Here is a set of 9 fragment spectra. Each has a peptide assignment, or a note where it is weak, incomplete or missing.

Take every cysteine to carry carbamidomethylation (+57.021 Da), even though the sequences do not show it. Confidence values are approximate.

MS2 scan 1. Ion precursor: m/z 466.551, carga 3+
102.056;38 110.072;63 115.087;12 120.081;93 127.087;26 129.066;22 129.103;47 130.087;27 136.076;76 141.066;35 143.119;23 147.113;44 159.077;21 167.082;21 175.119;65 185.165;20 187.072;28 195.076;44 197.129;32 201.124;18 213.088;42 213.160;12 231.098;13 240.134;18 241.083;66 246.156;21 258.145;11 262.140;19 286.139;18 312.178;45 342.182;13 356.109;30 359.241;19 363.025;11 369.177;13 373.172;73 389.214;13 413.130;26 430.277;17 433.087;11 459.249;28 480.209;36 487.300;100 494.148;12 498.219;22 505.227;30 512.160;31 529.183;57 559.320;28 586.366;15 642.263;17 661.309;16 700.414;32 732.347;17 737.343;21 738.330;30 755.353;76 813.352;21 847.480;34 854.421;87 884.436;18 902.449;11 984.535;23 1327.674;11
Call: EEDGIVLIDQDK with an aluminium ion in place of three protons (+23.958 Da) (unlocalised) [0.90]
Assignments:
m/z 854.421: y(7)
m/z 755.353: y(6)
m/z 373.172: y(3)-NH3
m/z 241.083: b(2)-H2O
m/z 529.183: y(4)
m/z 129.103: y(1)-H2O
m/z 147.113: y(1)
m/z 102.056: a(1)
m/z 512.160: y(4)-NH3
m/z 738.330: y(6)-NH3
m/z 356.109: b(3)-H2O
m/z 130.087: y(1)-NH3
m/z 413.130: b(4)-H2O
m/z 737.343: y(6)-H2O
m/z 262.140: y(2)
m/z 286.139: DGI internal
m/z 642.263: y(5)
m/z 369.177: y(6)-H2O^2+
m/z 231.098: a(2)
m/z 342.182: y(9)^3+

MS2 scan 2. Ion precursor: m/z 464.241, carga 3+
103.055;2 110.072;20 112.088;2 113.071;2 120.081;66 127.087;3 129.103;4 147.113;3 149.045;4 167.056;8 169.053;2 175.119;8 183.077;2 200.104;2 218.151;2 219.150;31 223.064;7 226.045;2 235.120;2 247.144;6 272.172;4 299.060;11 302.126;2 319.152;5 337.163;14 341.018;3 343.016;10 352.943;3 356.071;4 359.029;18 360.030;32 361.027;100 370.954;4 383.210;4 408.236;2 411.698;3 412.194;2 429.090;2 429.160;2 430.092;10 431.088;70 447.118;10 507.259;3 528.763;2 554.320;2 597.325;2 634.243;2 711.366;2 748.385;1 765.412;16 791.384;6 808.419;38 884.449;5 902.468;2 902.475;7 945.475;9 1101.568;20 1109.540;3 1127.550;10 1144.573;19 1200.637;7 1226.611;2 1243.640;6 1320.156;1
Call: FVAQHPNHK[Carbamyl]NR [0.70]
Assignments:
m/z 120.081: imm F
m/z 808.419: y(6)
m/z 219.150: a(2)
m/z 110.072: imm H
m/z 1144.573: y(9)
m/z 337.163: AQH internal
m/z 1127.550: y(9)-NH3
m/z 945.475: y(7)
m/z 175.119: y(1)
m/z 1243.640: y(10)
m/z 247.144: b(2)
m/z 791.384: y(6)-NH3
m/z 711.366: y(5)
m/z 528.763: y(8)-NH3^2+
m/z 1226.611: y(10)-NH3
m/z 597.325: y(4)
m/z 112.088: imm R-NH3

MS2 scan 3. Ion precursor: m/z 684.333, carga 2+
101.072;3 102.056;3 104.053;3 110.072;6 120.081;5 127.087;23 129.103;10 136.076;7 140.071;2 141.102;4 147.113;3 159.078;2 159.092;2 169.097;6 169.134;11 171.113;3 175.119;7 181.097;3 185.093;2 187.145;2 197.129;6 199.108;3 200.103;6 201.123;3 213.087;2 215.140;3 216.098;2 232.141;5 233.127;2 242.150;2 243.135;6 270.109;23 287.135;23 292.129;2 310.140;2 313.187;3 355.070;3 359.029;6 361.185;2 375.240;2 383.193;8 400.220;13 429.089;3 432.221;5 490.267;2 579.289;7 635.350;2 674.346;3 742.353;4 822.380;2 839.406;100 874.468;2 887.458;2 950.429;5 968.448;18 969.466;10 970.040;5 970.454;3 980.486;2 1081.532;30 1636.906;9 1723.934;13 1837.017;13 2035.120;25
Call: DK[Carbamyl]LEPYFAEGR [0.85]
Calculated monoisotopic mass: 1366.6517 Da
Assignments:
m/z 839.406: y(7)
m/z 1081.532: y(9)
m/z 287.135: b(2)
m/z 270.109: b(2)-NH3
m/z 968.448: y(8)
m/z 400.220: b(3)
m/z 383.193: b(3)-NH3
m/z 136.076: imm Y
m/z 175.119: y(1)
m/z 579.289: y(5)
m/z 243.135: LE internal
m/z 232.141: y(2)
m/z 120.081: imm F
m/z 432.221: y(4)
m/z 742.353: y(6)
m/z 102.056: imm E
m/z 215.140: LE-CO internal
m/z 822.380: y(7)-NH3
m/z 361.185: y(3)

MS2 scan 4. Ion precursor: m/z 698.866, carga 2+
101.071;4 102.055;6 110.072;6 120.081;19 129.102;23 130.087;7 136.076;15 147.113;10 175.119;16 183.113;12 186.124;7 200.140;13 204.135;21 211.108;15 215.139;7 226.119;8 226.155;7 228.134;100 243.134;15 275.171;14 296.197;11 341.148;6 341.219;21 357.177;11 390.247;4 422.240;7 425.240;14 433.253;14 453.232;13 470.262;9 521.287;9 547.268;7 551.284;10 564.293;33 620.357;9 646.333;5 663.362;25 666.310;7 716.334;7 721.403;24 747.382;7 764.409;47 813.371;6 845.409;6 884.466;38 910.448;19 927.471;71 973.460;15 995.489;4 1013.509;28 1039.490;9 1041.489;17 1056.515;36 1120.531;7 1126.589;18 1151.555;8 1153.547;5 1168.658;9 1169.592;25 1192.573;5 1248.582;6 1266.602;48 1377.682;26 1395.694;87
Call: LNLEYTVMSK[Carbamyl]R [0.90]
Calculated monoisotopic mass: 1395.7180 Da
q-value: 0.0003
Assignments:
m/z 228.134: b(2)
m/z 927.471: y(7)
m/z 764.409: y(6)
m/z 1056.515: y(8)
m/z 564.293: y(4)
m/z 1169.592: y(9)
m/z 663.362: y(5)
m/z 341.219: b(3)
m/z 910.448: y(7)-NH3
m/z 175.119: y(1)
m/z 211.108: b(2)-NH3
m/z 136.076: imm Y
m/z 243.134: LE internal
m/z 433.253: y(3)
m/z 200.140: a(2)
m/z 453.232: b(4)-NH3
m/z 357.177: NLE internal
m/z 470.262: b(4)
m/z 1039.490: y(8)-NH3
m/z 215.139: LE-CO internal
m/z 747.382: y(6)-NH3
m/z 547.268: y(4)-NH3
m/z 102.055: imm E
m/z 646.333: y(5)-NH3

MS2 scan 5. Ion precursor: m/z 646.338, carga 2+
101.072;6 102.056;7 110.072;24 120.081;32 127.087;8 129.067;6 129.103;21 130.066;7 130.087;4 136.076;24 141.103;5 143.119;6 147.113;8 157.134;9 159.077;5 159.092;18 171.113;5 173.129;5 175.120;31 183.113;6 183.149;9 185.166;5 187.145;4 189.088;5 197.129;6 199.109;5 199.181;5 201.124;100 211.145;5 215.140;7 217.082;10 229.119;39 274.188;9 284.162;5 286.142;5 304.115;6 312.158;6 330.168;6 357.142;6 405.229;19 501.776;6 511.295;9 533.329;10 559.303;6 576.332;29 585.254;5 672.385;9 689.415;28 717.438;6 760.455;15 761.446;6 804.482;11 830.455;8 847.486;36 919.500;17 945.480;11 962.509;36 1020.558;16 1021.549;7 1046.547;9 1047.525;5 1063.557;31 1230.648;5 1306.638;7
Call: DLTDSAIK[Carbamyl]MVR [0.90]
Calculated monoisotopic mass: 1290.6602 Da
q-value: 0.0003
Assignments:
m/z 201.124: a(2)
m/z 229.119: b(2)
m/z 847.486: y(7)
m/z 962.509: y(8)
m/z 175.120: y(1)
m/z 1063.557: y(9)
m/z 576.332: y(4)
m/z 689.415: y(5)
m/z 405.229: y(3)
m/z 760.455: y(6)
m/z 945.480: y(8)-NH3
m/z 217.082: TD internal
m/z 1046.547: y(9)-NH3
m/z 274.188: y(2)
m/z 672.385: y(5)-NH3
m/z 830.455: y(7)-NH3
m/z 215.140: LT internal
m/z 312.158: b(3)-H2O
m/z 559.303: y(4)-NH3
m/z 197.129: LT-H2O internal
m/z 330.168: b(3)
m/z 304.115: TDS internal
m/z 189.088: TD-CO internal
m/z 585.254: b(6)-H2O
m/z 159.077: SA internal
m/z 187.145: LT-CO internal

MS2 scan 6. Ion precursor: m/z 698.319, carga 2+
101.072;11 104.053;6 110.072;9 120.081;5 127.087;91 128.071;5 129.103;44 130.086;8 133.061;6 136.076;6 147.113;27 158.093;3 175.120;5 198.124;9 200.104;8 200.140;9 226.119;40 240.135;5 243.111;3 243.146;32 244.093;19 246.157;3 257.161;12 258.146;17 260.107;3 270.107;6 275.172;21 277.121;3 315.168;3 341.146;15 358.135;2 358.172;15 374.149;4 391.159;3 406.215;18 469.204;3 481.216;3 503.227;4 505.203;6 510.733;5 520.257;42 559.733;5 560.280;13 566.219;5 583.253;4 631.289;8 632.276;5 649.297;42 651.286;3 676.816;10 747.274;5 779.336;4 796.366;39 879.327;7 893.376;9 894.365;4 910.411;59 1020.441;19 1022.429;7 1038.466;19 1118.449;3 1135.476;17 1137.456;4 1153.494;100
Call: AK[Carbamyl]DQNFENMQK [0.90]
Calculated monoisotopic mass: 1394.6249 Da
Assignments:
m/z 1153.494: y(9)
m/z 910.411: y(7)
m/z 129.103: y(1)-H2O
m/z 520.257: y(4)
m/z 649.297: y(5)
m/z 226.119: b(2)-NH3
m/z 796.366: y(6)
m/z 243.146: b(2)
m/z 147.113: y(1)
m/z 275.172: y(2)
m/z 244.093: DQ internal
m/z 1038.466: y(8)
m/z 406.215: y(3)
m/z 1135.476: y(9)-H2O
m/z 258.146: y(2)-NH3
m/z 341.146: b(3)-NH3
m/z 358.172: b(3)
m/z 257.161: y(2)-H2O
m/z 101.072: imm Q
m/z 893.376: y(7)-NH3
m/z 130.086: y(1)-NH3
m/z 631.289: y(5)-H2O
m/z 505.203: DQNF internal
m/z 104.053: imm M
m/z 632.276: y(5)-NH3
m/z 510.733: y(8)-H2O^2+
m/z 120.081: imm F
m/z 583.253: b(5)-NH3
m/z 503.227: y(4)-NH3
m/z 374.149: NMQ internal
m/z 779.336: y(6)-NH3
m/z 260.107: MQ internal
m/z 243.111: QN internal
m/z 469.204: b(4)-NH3
m/z 391.159: NFE internal
m/z 277.121: FE internal
m/z 358.135: DQN internal

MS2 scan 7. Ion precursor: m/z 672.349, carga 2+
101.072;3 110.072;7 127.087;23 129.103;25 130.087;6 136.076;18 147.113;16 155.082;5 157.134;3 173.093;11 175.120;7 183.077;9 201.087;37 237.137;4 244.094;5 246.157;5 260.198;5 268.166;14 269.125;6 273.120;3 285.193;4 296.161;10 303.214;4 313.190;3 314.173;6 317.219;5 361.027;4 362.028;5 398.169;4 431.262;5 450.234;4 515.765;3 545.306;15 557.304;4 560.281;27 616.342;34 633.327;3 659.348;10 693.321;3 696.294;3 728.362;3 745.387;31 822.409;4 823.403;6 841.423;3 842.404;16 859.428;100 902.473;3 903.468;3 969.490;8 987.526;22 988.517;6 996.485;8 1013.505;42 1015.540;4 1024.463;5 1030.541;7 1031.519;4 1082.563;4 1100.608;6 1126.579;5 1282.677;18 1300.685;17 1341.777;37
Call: EAIK[Carbamyl]NEANNGLK [0.90]
Calculated monoisotopic mass: 1342.6841 Da
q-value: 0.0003
Assignments:
m/z 859.428: y(8)
m/z 1013.505: y(9)-NH3
m/z 201.087: b(2)
m/z 616.342: y(6)
m/z 745.387: y(7)
m/z 129.103: y(1)-H2O
m/z 842.404: y(8)-NH3
m/z 147.113: y(1)
m/z 545.306: y(5)
m/z 173.093: a(2)
m/z 296.161: b(3)-H2O
m/z 183.077: b(2)-H2O
m/z 130.087: y(1)-NH3
m/z 314.173: b(3)
m/z 431.262: y(4)
m/z 317.219: y(3)
m/z 260.198: y(2)
m/z 244.094: NE internal
m/z 1126.579: y(10)-NH3
m/z 285.193: IK[Carbamyl] internal
m/z 841.423: y(8)-H2O
m/z 515.765: y(9)^2+
m/z 728.362: b(6)

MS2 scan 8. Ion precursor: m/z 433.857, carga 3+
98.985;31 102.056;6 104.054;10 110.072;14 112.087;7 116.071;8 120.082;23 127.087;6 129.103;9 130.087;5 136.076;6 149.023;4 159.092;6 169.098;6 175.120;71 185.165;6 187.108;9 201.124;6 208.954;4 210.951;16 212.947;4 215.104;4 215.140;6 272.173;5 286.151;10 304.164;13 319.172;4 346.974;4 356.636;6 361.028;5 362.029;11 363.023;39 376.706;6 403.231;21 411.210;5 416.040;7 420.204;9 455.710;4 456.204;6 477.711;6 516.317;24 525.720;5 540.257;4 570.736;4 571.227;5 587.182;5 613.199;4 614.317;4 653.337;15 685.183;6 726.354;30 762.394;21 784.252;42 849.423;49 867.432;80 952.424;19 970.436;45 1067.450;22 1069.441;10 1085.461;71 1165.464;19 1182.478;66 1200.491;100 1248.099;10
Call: VDDMAVDLVER plus a calcium ion in place of two protons (+37.947 Da), site not determined [0.90]
Assignments:
m/z 1200.491: y(10)
m/z 1085.461: y(9)
m/z 175.120: y(1)
m/z 1182.478: y(10)-H2O
m/z 970.436: y(8)
m/z 784.252: b(7)
m/z 516.317: y(4)
m/z 1067.450: y(9)-H2O
m/z 403.231: y(3)
m/z 952.424: y(8)-H2O
m/z 304.164: y(2)
m/z 286.151: y(2)-H2O
m/z 104.054: imm M
m/z 187.108: a(2)
m/z 420.204: y(7)^2+
m/z 112.087: imm R-NH3
m/z 102.056: imm E
m/z 215.104: b(2)

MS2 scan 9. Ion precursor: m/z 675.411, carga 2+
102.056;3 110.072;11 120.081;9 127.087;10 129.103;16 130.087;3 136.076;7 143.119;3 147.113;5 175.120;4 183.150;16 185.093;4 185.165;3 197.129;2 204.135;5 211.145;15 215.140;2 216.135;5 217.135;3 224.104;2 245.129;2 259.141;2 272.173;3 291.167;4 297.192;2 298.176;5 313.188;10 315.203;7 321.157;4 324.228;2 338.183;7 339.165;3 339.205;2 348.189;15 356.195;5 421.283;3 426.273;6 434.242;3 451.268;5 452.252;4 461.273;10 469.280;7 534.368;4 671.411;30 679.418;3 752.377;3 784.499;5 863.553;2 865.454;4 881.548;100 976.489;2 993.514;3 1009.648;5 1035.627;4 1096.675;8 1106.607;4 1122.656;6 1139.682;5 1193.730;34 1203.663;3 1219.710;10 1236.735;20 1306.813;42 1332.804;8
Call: LPSK[Carbamyl]PLPIIGSGK [0.90]
Calculated monoisotopic mass: 1348.8078 Da
Assignments:
m/z 881.548: y(9)
m/z 671.411: y(7)
m/z 1236.735: y(12)
m/z 129.103: y(1)-H2O
m/z 183.150: a(2)
m/z 211.145: b(2)
m/z 348.189: y(4)
m/z 1219.710: y(12)-NH3
m/z 461.273: y(5)
m/z 338.183: PSK[Carbamyl]-H2O internal
m/z 469.280: b(4)
m/z 1122.656: y(11)-NH3
m/z 1139.682: y(11)
m/z 147.113: y(1)
m/z 204.135: y(2)
m/z 298.176: b(3)
m/z 784.499: y(8)
m/z 451.268: b(4)-H2O
m/z 356.195: PSK[Carbamyl] internal
m/z 291.167: y(3)
m/z 185.093: PS internal
m/z 452.252: b(4)-NH3
m/z 1035.627: y(10)-NH3
m/z 534.368: PLPII internal
m/z 679.418: b(6)
m/z 421.283: PLPI internal
m/z 130.087: y(1)-NH3
m/z 259.141: SK[Carbamyl] internal
m/z 324.228: LPI internal

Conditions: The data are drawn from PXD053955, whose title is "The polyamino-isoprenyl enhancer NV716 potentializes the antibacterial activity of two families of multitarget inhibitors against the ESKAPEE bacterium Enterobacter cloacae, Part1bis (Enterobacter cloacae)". Biological source: Enterobacter cloacae. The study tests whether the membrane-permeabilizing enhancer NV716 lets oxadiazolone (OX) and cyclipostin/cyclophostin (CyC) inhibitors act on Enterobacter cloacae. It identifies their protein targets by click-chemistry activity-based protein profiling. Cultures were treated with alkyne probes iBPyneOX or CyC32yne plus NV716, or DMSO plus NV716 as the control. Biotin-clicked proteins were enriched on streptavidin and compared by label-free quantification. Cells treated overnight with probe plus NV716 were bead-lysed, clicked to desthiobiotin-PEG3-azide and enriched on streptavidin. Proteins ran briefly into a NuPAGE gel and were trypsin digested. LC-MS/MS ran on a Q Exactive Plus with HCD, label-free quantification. Cleaved with trypsin. The instrument was Q Exactive Plus. Peaks come from MaxQuant's processed lists, in which most multiply charged fragments are given as 1+.